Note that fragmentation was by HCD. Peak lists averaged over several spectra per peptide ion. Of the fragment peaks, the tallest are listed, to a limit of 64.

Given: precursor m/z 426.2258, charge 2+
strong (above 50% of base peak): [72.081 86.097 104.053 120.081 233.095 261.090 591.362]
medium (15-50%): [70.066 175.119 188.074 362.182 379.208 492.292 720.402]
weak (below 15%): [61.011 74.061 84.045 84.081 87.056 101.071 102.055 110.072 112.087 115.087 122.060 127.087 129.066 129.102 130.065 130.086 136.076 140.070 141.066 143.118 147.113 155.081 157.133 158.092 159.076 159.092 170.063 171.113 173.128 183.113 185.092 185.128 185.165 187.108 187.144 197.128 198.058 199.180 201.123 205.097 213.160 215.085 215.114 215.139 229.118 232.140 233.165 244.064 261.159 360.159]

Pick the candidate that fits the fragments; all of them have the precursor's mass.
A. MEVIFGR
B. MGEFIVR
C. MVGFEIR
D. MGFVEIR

A

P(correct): 99%
What each peak is: y1 +R (175.119), y2 +G (232.140), y3 +F (379.208), y4 +I (492.292), y5 +V (591.362), y6 +E (720.402), b2 +ME (261.090), b3 +V (360.159), y1-NH3 (158.092), y2-NH3 (215.114), y3-NH3 (362.182), a2 (233.095), internal-VI-CO (185.165), internal-EV-CO (201.123), internal-FG (205.097), internal-VI (213.160), internal-EV (229.118), internal-IF-CO (233.165), internal-IF (261.159), imm V (72.081), imm E-H2O (84.045), imm L/I (86.097), imm E (102.055), imm M (104.053), imm R-NH3 (112.087), imm F (120.081)